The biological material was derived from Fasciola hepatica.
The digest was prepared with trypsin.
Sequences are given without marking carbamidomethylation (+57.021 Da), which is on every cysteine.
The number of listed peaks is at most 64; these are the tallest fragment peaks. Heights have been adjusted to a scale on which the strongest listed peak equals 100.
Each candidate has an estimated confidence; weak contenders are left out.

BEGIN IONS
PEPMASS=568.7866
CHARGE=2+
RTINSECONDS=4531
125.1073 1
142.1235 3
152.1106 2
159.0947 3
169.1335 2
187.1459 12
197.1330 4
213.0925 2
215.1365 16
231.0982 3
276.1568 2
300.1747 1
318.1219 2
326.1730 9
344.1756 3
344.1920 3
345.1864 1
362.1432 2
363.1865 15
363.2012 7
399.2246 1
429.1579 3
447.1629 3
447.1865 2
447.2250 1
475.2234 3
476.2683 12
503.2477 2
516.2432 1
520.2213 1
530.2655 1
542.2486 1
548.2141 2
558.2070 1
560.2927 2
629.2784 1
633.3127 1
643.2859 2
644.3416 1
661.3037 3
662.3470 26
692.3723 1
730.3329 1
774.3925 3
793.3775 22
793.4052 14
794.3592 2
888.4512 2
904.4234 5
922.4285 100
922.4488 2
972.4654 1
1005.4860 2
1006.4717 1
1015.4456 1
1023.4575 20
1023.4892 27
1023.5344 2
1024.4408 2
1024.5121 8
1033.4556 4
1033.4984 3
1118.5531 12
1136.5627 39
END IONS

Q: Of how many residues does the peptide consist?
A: 9 residues.

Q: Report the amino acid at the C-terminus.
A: Lysine, K.

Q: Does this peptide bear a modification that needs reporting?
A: No modifications to list.

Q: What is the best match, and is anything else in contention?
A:
1) LTEMWISEK	firm, 99%

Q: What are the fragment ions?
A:
- 159.0947: imm(W)
- 187.1459: a2
- 215.1365: b2
- 231.0982: internal TE
- 276.1568: y2
- 326.1730: b3-H2O
- 344.1756: b3
- 363.1865: y3
- 447.2250: a4
- 475.2234: b4
- 476.2683: y4
- 503.2477: y8-H2O 2+
- 516.2432: internal WISE
- 548.2141: internal TEMW
- 643.2859: b5-H2O
- 644.3416: y5-H2O
- 661.3037: b5
- 662.3470: y5
- 774.3925: b6
- 793.3775: y6
- 904.4234: y7-H2O
- 922.4285: y7
- 972.4654: b8-H2O
- 1005.4860: y8-H2O
- 1006.4717: y8-NH3
- 1023.4892: y8
- 1136.5627: p

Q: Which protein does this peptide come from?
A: Retinaldehyde binding protein (D915_003598, A0A2H1CIA4), residues 216 to 224.

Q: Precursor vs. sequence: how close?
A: The calculated m/z comes out at 568.7864, for an error of +0.3 ppm.

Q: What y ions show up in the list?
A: y2, y3, y4, y5, y6, y7 and y8.

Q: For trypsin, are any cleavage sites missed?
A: None were missed.